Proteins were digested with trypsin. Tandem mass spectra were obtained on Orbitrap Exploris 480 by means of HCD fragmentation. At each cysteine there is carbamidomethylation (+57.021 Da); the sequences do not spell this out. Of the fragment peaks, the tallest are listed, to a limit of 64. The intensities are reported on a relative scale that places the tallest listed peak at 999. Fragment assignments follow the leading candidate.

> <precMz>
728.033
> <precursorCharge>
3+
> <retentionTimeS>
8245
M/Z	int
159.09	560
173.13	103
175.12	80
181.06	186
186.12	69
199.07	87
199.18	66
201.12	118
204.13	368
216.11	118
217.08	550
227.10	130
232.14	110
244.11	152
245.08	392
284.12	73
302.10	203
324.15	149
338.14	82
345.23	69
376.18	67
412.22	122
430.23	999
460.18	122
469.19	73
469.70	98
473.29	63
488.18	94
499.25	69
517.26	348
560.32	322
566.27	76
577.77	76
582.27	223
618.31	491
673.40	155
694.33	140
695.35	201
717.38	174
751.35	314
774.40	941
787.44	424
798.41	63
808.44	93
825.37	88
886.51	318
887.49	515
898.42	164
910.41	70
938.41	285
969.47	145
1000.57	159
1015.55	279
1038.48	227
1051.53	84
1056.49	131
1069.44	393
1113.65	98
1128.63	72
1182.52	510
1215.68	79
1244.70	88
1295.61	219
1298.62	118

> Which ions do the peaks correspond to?
159.09	imm W
173.13	VT-28 internal
186.12	y2-18
201.12	VT internal
204.13	y2
216.11	GW-28 internal
217.08	a2
227.10	PE internal
244.11	GW internal
245.08	b2
284.12	PEG internal
302.10	b3
338.14	AEH internal
412.22	y4-18
430.23	y4
460.18	a4
469.19	AEHM internal
469.70	b8(2+)
488.18	b4
499.25	y5-18
517.26	y5
618.31	y6
717.38	y7
774.40	y8
887.49	y9
1000.57	y10
1069.44	b9
1113.65	y11
1182.52	b10
1244.70	y12
1295.61	b11

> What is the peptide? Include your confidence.
DEGWLAEHMLILGVTSPEGK
Conf.: 99%
Not ruled out: none found
Likely co-fragmented peptide: HWIEQGFASLEVNLSQLGR (3+, m/z 728.71): y1 175.12, y2 232.14, b2 324.15, y3 345.23, y4 473.29, y5 560.32, b4 566.27, y6 673.40, b5 694.33, b6 751.35, y7 787.44, y8 886.51, b7 898.42, y9 1015.55, b9 1056.49, y10 1128.63, b11 1298.62